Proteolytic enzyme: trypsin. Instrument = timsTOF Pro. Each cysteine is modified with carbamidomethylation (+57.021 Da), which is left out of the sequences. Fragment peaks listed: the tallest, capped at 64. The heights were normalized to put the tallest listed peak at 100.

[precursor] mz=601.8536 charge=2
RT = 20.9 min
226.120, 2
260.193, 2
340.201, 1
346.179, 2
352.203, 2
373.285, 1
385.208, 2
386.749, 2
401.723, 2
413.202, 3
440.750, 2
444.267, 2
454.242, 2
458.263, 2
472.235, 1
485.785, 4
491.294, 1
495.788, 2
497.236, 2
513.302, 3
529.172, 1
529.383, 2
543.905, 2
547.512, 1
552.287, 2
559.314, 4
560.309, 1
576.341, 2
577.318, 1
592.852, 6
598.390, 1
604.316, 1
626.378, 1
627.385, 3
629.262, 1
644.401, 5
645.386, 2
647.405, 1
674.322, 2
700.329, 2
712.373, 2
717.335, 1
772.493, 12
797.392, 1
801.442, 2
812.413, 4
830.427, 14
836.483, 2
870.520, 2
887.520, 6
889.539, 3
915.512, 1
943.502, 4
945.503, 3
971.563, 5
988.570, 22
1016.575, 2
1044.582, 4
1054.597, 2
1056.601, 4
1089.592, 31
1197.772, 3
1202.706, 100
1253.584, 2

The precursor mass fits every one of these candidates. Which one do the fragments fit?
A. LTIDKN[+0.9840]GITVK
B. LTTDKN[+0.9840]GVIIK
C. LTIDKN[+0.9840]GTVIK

B fits best. In terms of matched b and y ions, the counts are 2 for A, 12 for B and 4 for C.

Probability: 90%
Peak identities: precursor (1202.706); y(9) (988.570); b(8) (830.427); y(7) (772.493); precursor-H2O++ (592.852); y(8) (887.520); y(6) (644.401); b(9) (943.502); b(10) (1056.601); y(9)-H2O++ (485.785); b(8)-H2O (812.413); b(5) (559.314); b(4)-H2O (413.202); internal N[+0.9840]GVI (385.208); y(7)++ (386.749); y(8)++ (444.267); y(2) (260.193); a(9) (915.512); y(3) (373.285)